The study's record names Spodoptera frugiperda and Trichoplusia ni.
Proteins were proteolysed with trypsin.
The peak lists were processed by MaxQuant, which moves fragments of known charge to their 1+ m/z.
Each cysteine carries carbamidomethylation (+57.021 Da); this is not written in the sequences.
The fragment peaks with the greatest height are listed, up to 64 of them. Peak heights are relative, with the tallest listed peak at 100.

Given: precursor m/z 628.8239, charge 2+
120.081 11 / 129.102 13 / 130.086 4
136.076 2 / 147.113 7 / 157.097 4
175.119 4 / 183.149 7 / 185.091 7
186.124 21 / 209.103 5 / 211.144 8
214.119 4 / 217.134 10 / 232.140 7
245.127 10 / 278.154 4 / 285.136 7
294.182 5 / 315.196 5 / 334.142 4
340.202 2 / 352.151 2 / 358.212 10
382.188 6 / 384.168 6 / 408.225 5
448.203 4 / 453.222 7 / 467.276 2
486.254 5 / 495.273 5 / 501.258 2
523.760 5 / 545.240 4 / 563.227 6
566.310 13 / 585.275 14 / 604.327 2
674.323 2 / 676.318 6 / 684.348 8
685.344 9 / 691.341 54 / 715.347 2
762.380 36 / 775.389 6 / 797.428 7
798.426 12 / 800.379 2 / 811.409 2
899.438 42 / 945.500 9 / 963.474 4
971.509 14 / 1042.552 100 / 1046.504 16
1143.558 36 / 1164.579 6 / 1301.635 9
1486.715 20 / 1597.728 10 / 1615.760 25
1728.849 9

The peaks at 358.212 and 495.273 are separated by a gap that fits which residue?
The interval measures 137.061 and matches histidine (H), residue mass 137.059.

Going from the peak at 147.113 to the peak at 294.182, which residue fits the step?
Here the gap is 147.069, a match for phenylalanine (F) with its residue mass of 147.068.

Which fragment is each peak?
147.113 y1; 294.182 y2; 408.225 y3; 691.341 y6; 762.380 y7; 899.438 y8; 1046.504 y9; 523.760 y9++; 1143.558 y10; 211.144 b2; 358.212 b3; 495.273 b4; 566.310 b5; 963.474 b9; 129.102 y1-H2O; 130.086 y1-NH3; 340.202 b3-H2O; 183.149 a2; 467.276 a4; 382.188 internal-PFH; 453.222 internal-PFHA; 545.240 internal-PGENF; 120.081 imm F

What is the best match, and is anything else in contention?
LPFHAPGENFK [almost certain]

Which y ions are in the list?
y1, y2, y3, y6, y7, y8, y9 and y10.

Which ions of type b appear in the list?
b2, b3, b4, b5 and b9.